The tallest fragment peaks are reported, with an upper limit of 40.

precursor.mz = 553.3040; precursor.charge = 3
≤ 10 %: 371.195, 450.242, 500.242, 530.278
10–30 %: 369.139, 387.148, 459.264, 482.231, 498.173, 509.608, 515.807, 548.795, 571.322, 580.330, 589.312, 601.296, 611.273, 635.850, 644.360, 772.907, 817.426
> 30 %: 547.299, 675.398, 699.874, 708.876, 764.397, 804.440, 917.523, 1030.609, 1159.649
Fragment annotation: 804.44 = y6, 547.30 = y4, 917.52 = y7, 764.40 = y12-NH3(2+), 708.88 = y11(2+), 1159.65 = y9, 675.40 = y5, 1030.61 = y8, 699.87 = y11-H2O(2+), 635.85 = y10-NH3(2+), 772.91 = y12(2+), 644.36 = y10(2+), 515.81 = y8(2+), 580.33 = y9(2+), 611.27 = b5-NH3, 459.26 = y7(2+), 571.32 = y9-H2O(2+), 482.23 = b4-NH3, 371.20 = b3, 530.28 = y4-NH3, 450.24 = y3
Peptide call: LQEQELIEKPFQR
Estimated confidence: 99%
Modified residues: none
Theoretical neutral mass: 1656.8835 Da
Mass error: +4.0 ppm
Intensity explained: 84%
Stretches of unproven order: F11-R13

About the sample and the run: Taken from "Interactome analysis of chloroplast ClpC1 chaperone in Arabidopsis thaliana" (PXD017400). This sample is of Arabidopsis thaliana origin. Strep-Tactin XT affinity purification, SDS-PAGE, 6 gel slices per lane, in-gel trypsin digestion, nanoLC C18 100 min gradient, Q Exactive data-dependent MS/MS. Sample details: material: rosette leaf, StrepTactin affinity eluate. The protein sample was treated with trypsin for digestion. The instrument in this experiment was Q Exactive.